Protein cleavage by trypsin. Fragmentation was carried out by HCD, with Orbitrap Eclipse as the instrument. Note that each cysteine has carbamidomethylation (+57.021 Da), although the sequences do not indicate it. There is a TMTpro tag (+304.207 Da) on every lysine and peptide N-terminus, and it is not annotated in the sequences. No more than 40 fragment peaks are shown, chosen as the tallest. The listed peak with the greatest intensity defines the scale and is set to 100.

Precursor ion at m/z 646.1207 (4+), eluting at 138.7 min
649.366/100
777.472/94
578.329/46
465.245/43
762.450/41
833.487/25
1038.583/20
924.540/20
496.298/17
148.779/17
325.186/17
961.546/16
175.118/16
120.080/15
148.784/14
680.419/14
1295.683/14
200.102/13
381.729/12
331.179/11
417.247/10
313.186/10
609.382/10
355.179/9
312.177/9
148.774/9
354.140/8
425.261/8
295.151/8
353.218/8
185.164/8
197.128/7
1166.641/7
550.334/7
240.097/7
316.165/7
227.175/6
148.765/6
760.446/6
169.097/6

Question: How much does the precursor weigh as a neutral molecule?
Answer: The m/z less the proton mass (1.00728), all multiplied by 4, is 2580.454 Da.

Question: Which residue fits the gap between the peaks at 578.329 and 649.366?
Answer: They sit 71.037 apart, and that matches alanine (A) (residue mass 71.037).

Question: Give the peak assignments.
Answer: b3 649.366; y7 777.472; b2 578.329; b1 465.245; b4 762.450; b5 833.487; y9 1038.583; y8 924.540; y4 496.298; b6 961.546; y1 175.118; Imm-F 120.080; y6 680.419; y11 1295.683; AQ internal 200.102; LAQ internal 313.186; y5 609.382; y2 312.177; y3 425.261; y2-NH3 295.151; PAIA internal 353.218; y10 1166.641; a2 550.334; FPA internal 316.165; LL internal 227.175; y7-NH3 760.446; PA internal 169.097

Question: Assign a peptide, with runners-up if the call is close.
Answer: CIALAQLLVEQNFPAIAIHR
Certainty: 99%

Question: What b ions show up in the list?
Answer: b1, b2, b3, b4, b5 and b6.

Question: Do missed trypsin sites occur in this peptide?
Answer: It has none.

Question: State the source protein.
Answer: Spliceosome RNA helicase DDX39B (DDX39B, Q13838), residues 300 to 319.

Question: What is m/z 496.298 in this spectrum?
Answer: m/z 496.298 is identified as y4, representing the last 4 residues (AIHR), charge 1+.